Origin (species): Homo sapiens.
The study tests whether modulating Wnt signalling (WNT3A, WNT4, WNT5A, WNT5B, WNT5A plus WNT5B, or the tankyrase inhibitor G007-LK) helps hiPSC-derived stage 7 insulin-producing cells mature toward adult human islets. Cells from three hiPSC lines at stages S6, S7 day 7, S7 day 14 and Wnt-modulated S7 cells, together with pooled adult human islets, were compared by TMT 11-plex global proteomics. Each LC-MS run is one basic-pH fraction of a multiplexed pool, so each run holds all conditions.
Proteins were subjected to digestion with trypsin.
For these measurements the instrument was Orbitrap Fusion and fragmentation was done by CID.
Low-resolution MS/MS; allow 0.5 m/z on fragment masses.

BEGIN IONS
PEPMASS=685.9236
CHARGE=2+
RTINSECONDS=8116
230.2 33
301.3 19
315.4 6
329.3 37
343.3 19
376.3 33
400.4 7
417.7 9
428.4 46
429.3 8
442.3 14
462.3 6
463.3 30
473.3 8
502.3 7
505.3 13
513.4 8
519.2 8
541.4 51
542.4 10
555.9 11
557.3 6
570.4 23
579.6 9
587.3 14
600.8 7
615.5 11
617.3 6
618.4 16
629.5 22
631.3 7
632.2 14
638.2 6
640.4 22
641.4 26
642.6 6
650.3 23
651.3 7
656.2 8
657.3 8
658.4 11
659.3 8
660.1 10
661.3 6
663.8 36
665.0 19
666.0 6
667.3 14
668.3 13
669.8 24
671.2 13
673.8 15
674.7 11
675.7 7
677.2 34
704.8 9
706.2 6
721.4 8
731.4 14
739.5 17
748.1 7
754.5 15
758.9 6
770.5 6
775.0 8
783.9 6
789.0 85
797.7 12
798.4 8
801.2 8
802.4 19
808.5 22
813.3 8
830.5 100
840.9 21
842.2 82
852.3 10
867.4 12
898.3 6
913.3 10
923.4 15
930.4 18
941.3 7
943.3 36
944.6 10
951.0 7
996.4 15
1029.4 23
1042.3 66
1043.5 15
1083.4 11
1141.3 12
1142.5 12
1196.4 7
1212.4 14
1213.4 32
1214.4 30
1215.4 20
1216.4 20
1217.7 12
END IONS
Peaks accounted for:
- 519.2: y_4
- 830.5: y_7
- 329.3: b_1
- 428.4: b_2
- 541.4: b_3
- 739.5: b_5
- 502.3: y_4-NH3
- 301.3: a_1
- 400.4: a_2
- 513.4: a_3
- 677.2: precursor-H2O^2
- 429.3: b_2 M+1
- 542.4: b_3 M+1
Peptide candidates: {"[TMT6plex]-VVLPTLAC[Carbamidomethyl]LR": 0.99}
Modified residues: a TMT 6/10/11-plex tag on the N-terminus and carbamidomethylation on C8
Formula: C59[13C]4H112N15[15N]O15S
Matched intensity: 20%
Backbone bonds with an ion: 5 of 9
Species: Homo sapiens